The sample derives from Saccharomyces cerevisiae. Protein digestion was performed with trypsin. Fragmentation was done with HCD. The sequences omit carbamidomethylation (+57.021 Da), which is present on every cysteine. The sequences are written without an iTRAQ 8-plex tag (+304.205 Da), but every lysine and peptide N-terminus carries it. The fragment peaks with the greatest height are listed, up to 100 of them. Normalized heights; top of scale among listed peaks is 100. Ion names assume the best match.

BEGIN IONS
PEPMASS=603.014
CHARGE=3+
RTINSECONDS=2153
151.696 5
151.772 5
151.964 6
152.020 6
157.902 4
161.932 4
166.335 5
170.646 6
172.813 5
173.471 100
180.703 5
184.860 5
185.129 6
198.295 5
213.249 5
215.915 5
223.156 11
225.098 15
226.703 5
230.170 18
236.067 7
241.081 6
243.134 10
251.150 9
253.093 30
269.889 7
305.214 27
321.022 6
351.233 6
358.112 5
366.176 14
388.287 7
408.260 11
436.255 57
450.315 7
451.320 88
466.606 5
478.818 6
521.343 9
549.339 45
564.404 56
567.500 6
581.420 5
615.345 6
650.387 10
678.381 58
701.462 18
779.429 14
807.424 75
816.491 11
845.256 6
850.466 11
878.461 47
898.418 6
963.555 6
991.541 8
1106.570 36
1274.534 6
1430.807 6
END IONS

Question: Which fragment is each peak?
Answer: 451.320 -> y1, 564.404 -> y2, 701.462 -> y3, 351.233 -> y3(2+), 816.491 -> y4, 436.255 -> b1, 549.339 -> b2, 678.381 -> b3, 807.424 -> b4, 878.461 -> b5, 991.541 -> b6, 1106.570 -> b7, 408.260 -> a1, 521.343 -> a2, 650.387 -> a3, 779.429 -> a4, 850.466 -> a5, 963.555 -> a6, 185.129 -> AI internal, 223.156 -> HL-CO internal, 225.098 -> DH-CO internal, 243.134 -> LE internal, 251.150 -> HL internal, 253.093 -> DH internal, 366.176 -> IDH internal, 305.214 -> cleaved tag

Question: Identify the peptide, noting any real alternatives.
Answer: {"MLEEAIDHLK": "99%"}

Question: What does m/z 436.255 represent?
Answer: That's b1 at m/z 436.255, in other words the first residue (M), charge 1+.